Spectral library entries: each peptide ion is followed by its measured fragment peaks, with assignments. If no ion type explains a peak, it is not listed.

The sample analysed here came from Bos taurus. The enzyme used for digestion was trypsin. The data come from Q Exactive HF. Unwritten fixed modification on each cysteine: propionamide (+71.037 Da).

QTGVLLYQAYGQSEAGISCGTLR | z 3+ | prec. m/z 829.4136
175.12 147 y1
186.09 78 GQ internal
199.07 55 SE-H2O internal
201.12 58 IS internal
217.08 67 SE internal
230.11 59 b2
242.15 66 AGI internal
258.14 63 TGV internal
288.20 63 y2
292.13 125 YQ internal
349.15 84 YGQ internal
363.17 79 YQA internal
368.19 77 b4-H2O
369.18 148 b4-NH3
371.23 64 TGVL internal
386.20 109 b4
446.27 149 y4
482.26 148 b5-NH3
499.29 78 b5
594.36 99 b6-H2O
595.35 120 b6-NH3
612.37 170 b6
620.32 301 y5
707.35 999 y6
758.41 72 b7-NH3
775.43 75 b7
820.43 198 y7
877.45 771 y8
885.48 79 b8-H2O
886.47 61 b8-NH3
903.49 83 b8
948.49 537 y9
956.51 81 b9-H2O
957.50 131 b9-NH3
974.53 177 b9
1059.53 88 y10-H2O
1077.53 233 y10
1137.58 57 b10
1164.56 344 y11
1292.61 62 y12
1349.64 238 y13
1512.69 78 y14
Probability correct: 99%

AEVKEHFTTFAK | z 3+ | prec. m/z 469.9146
102.06 287 imm(E)
120.08 690 imm(F)
129.10 999 y1-H2O
130.09 382 y1-NH3
147.11 523 y1
173.09 845 a2
183.11 274 y3^2
201.09 638 b2
201.12 342 y2-NH3
218.15 277 y2
228.17 137 VK internal
249.12 85 FT internal
347.68 112 b6^2
365.21 85 y3
466.27 211 y4
481.74 97 y8-H2O^2
513.26 99 b9-H2O^2
554.80 249 y9^2
567.31 308 y5
595.33 119 y10-H2O^2
604.33 439 y10^2
659.84 107 y11-H2O^2
694.35 122 b6
714.38 173 y6
851.44 126 y7
980.48 125 y8
Probability correct: 99%